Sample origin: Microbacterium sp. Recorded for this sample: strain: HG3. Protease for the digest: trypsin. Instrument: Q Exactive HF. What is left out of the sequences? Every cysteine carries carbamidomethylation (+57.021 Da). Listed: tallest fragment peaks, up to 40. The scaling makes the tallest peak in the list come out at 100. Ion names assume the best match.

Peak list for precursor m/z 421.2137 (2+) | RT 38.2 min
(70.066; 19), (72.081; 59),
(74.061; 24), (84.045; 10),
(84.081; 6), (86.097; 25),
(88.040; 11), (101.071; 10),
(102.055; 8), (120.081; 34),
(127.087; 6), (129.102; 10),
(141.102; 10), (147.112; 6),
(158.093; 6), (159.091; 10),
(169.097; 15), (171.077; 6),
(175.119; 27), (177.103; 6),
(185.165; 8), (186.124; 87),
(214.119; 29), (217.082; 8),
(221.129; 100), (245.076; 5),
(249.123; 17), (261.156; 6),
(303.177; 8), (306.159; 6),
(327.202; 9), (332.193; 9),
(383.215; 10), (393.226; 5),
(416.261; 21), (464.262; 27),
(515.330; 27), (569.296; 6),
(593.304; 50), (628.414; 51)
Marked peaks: a2 (221.129), y5 (593.304), imm(F) (120.081), y4 (464.262), y1 (175.119), a1 (74.061), b2 (249.123), imm(E-H2O) (84.045), imm(E) (102.055), y1-NH3 (158.093), y3 (393.226)
Peptide call: TFEAAFR (0.98)
Chemical formula: C39H56N10O11 | Precursor mass error: -0.2 ppm | Cleavages seen: 4 of 6 | Order not fixed by the main ion series: T1-F2, A5-F6
Another precursor seems to contribute: NVLVIGAR, charge 2, m/z 421.27; its peaks: b2 (214.119), y3 (303.177), b3 (327.202), y4 (416.261), y5 (515.330), y6 (628.414)